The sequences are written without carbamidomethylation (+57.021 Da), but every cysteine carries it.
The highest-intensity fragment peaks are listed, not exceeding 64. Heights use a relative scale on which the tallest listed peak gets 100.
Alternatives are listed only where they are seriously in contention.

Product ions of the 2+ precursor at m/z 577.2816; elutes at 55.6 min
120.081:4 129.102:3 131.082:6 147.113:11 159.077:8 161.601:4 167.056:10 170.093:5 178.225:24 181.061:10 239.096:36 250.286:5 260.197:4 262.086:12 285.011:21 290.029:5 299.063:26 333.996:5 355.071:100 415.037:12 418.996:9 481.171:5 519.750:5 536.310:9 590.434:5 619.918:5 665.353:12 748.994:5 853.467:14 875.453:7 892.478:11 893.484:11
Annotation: 147.113 (y1 +K), 260.197 (y2 +L), 536.310 (y4 +EF), 665.353 (y5 +E), 892.478 (y7 +NI), 262.086 (b2 +NM(ox)), 129.102 (y1-H2O), 875.453 (y7-NH3), 120.081 (immonium F), 893.484 (y7 isotope)
Proposed peptide: NM(ox)NIEEFLK
Confidence: almost certain, 99%
Formula: C50H80N12O17S | Share of listed intensity explained: 21% | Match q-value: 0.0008 | From protein: Importin-7, putative (PBANKA_0803600, A0A509AHZ1) | Location: 493-501 | Taxon: Plasmodium berghei | Precursor neutral mass: 1152.549 Da | Stretches of unproven order: N1-M2, N3-I4, E6-F7

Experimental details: Species sampled: Plasmodium berghei ANKA. Experimental condition: strain: ANKA. Digestion was done with trypsin. Source instrument: Orbitrap Fusion Lumos.